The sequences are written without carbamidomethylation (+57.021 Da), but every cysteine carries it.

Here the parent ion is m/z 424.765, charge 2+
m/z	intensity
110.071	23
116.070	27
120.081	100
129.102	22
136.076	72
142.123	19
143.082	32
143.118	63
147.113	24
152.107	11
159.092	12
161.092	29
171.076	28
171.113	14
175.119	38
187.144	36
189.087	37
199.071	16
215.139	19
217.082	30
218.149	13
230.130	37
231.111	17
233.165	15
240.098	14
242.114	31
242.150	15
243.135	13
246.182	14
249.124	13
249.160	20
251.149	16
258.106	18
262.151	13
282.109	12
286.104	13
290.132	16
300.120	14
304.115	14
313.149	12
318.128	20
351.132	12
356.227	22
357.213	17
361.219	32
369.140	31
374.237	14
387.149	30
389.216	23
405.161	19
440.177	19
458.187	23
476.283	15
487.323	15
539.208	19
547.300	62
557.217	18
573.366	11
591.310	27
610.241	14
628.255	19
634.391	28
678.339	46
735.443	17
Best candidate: LTFIQVK - fairly high, 95%
Modifications: none | Intensity explained: 21% | Bond coverage: 6 of 6 | Protein's organism: Homo sapiens | Measured neutral mass: 847.515 Da | Cleavage: one end was not made by the enzyme | Residues the ladder does not order: none
Matched peaks: y1 at 147.113, y2 at 246.182, y3 at 374.237, y4 at 487.323, y5 at 634.391, y6 at 735.443, b2 at 215.139, y1-H2O at 129.102, y3-H2O at 356.227, y3-NH3 at 357.213, a2 at 187.144, imm. F at 120.081

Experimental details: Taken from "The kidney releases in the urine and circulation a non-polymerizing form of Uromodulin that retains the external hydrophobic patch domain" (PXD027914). The sample material stems from Homo sapiens. Sample conditions: material: urine; method: Orbitrap Exploris 480, FAIMS 3 compensation voltages, 180 min gradient. Digest: trypsin. Fragmentation by HCD.